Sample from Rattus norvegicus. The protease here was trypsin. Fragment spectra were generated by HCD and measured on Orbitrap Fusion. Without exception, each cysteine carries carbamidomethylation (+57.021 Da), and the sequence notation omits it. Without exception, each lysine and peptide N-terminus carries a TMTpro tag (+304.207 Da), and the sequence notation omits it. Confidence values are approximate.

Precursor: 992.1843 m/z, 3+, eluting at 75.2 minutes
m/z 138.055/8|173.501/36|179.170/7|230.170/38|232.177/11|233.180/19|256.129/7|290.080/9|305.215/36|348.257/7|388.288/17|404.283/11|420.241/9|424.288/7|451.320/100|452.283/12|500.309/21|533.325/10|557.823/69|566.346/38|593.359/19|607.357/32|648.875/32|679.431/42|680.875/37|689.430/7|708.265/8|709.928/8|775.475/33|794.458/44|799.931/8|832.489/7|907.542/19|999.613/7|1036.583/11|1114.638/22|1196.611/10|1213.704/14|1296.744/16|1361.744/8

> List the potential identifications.
FKDDVM[+15.9949]PGTYCEIDLDK
Assignment confidence: 99%

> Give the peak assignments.
256.129 [internal PGT] | 290.080 [internal CE] | 305.215 [tag ion] | 424.288 [a1+] | 451.320 [y1+] | 452.283 [b1+] | 500.309 [b3++] | 557.823 [b4++] | 566.346 [y2+] | 607.357 [b5++] | 679.431 [y3+] | 680.875 [b6++] | 708.265 [internal PGTYCE] | 794.458 [y4+] | 907.542 [y5+] | 999.613 [b3+] | 1036.583 [y6+] | 1114.638 [b4+] | 1196.611 [y7+] | 1213.704 [b5+] | 1296.744 [b6-CH4SO+]